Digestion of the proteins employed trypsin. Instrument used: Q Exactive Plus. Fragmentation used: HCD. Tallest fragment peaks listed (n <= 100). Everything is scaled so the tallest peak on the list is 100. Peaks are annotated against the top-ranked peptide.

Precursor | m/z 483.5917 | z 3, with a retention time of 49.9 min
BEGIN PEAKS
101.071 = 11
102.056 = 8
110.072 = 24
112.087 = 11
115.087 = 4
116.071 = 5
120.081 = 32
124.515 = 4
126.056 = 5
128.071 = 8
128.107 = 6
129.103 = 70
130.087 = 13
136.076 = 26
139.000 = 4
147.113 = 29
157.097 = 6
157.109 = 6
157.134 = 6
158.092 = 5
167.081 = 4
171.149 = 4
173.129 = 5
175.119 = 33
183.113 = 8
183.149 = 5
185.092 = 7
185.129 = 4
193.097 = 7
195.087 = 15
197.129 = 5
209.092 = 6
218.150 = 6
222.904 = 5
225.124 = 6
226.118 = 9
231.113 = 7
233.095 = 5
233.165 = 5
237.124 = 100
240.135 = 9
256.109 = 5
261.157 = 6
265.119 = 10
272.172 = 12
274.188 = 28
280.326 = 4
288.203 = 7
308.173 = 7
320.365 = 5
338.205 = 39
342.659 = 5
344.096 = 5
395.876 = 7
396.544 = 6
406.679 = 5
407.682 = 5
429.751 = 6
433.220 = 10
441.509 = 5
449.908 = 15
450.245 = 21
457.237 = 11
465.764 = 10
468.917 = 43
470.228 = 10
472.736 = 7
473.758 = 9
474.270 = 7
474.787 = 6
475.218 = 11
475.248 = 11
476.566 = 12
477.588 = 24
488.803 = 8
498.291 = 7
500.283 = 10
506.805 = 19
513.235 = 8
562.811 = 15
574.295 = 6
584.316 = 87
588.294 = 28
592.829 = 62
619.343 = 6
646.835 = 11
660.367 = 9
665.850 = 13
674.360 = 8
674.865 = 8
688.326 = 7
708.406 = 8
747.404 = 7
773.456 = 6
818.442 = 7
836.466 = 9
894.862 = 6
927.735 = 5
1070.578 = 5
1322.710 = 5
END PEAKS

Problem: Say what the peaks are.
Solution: 175.119 -> y1; 274.188 -> y2; 500.283 -> y4; 506.805 -> y8²⁺; 592.829 -> y10²⁺; 674.360 -> y11²⁺; 449.908 -> y11³⁺; 265.119 -> b2; 475.248 -> b8²⁺; 588.294 -> b10²⁺; 157.109 -> y1-H2O; 158.092 -> y1-NH3; 498.291 -> y8-NH3²⁺; 584.316 -> y10-NH3²⁺; 665.850 -> y11-NH3²⁺; 237.124 -> a2; 477.588 -> prec-H2O³⁺; 102.056 -> imm(E); 112.087 -> imm(R-NH3); 136.076 -> imm(Y); 450.245 -> y11³⁺ iso1; 674.865 -> y11²⁺ iso1

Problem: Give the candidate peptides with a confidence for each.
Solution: TYGDVTRRPEVR, probability 0.99